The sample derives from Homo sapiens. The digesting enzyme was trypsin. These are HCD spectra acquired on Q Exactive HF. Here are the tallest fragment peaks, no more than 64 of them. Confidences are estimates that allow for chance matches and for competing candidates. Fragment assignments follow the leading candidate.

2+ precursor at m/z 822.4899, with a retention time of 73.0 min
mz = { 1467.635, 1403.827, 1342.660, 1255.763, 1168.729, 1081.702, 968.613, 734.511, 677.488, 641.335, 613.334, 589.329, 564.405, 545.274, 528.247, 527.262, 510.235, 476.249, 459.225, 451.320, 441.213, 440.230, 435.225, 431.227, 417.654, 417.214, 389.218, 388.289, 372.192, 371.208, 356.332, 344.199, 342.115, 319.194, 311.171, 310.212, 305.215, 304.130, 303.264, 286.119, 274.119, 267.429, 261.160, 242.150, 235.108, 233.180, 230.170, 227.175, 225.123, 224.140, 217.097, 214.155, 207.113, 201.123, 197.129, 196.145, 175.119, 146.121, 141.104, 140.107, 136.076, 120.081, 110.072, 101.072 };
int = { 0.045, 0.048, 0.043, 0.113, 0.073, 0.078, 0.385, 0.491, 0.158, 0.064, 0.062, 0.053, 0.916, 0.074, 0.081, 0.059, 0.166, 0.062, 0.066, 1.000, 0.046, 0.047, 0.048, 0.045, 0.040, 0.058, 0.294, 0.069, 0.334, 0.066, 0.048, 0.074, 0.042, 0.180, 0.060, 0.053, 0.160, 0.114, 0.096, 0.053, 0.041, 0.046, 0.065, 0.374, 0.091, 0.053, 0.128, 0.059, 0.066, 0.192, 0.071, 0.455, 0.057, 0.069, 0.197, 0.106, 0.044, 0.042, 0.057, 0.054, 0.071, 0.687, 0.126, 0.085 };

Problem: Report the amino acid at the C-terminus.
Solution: Residue: lysine (K).

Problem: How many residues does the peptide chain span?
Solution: A total of 12 residues.

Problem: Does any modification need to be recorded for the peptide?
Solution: Yes, this peptide has a TMTpro tag on K12.

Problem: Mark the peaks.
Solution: 451.320 [y1 +K[+304.2071]], 564.405 [y2 +L], 677.488 [y3 +I], 734.511 [y4 +G], 968.613 [y6 +FS], 1081.702 [y7 +L], 1168.729 [y8 +S], 1255.763 [y9 +S], 242.150 [b2 +QL], 389.218 [b3 +F], 476.249 [b4 +S], 224.140 [b2-H2O], 225.123 [b2-NH3], 371.208 [b3-H2O], 372.192 [b3-NH3], 459.225 [b4-NH3], 545.274 [b5-H2O], 101.072 [a1], 214.155 [a2], 201.123 [internal-SL], 207.113 [internal-FS-CO], 217.097 [internal-FS-H2O], 227.175 [internal-IL], 235.108 [internal-FS], 261.160 [internal-LF], 435.225 [internal-LFSS], 120.081 [F immonium], 305.215 [intact tag]

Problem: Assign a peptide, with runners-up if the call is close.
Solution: QLFSSLFSGILK[+304.2071] 99%

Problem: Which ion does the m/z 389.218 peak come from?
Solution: m/z 389.218 is assigned as b3, that is, the first 3 residues (QLF), charge 1+.

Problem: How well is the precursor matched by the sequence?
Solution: Theory gives m/z 822.4882; the error is then +2.0 ppm.

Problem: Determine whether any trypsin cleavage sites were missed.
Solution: None.

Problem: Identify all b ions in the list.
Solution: b2, b3 and b4.